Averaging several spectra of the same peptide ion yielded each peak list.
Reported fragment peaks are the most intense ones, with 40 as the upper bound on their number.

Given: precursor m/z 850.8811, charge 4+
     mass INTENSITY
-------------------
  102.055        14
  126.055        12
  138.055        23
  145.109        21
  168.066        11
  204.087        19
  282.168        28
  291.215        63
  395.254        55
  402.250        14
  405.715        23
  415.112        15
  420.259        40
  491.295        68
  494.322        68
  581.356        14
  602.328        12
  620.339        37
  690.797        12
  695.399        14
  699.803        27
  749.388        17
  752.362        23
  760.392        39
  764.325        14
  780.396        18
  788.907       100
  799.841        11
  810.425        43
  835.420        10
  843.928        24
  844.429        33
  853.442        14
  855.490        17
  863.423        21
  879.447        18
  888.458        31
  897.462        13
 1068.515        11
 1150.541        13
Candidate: [iTRAQ4plex]-HIVSNDSSDS[Phospho]DDEAQGPK[iTRAQ4plex]GTENEEAEK[iTRAQ4plex] [weak, 50%] / [iTRAQ4plex]-HIVSNDSS[Phospho]DSDDEAQGPK[iTRAQ4plex]GTENEEAEK[iTRAQ4plex] [weak, 45%] / [iTRAQ4plex]-HIVSNDS[Phospho]SDSDDEAQGPK[iTRAQ4plex]GTENEEAEK[iTRAQ4plex] [very weak, 5%]
Organism: Mus musculus
Assigned peaks, taking the likeliest candidate:
mz,ion
102.055,imm. E
145.109,whole tag
282.168,b1
291.215,y1
395.254,b2
402.250,y2-H2O
405.715,b6²⁺
420.259,y2
491.295,y3
494.322,b3
581.356,b4
602.328,y4-H2O
620.339,y4
695.399,b5
699.803,b12-H3PO4²⁺
749.388,y5
760.392,y11²⁺
764.325,b13-H3PO4²⁺
780.396,y12-NH3²⁺
788.907,y12²⁺
799.841,b14-H3PO4²⁺
810.425,b6
843.928,y13-H2O²⁺
844.429,y13-NH3²⁺
863.423,y6
879.447,b7-H2O
888.458,y14²⁺
897.462,b7
1150.541,y9

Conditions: Organism(s): Mus musculus. Fragmentation used: HCD.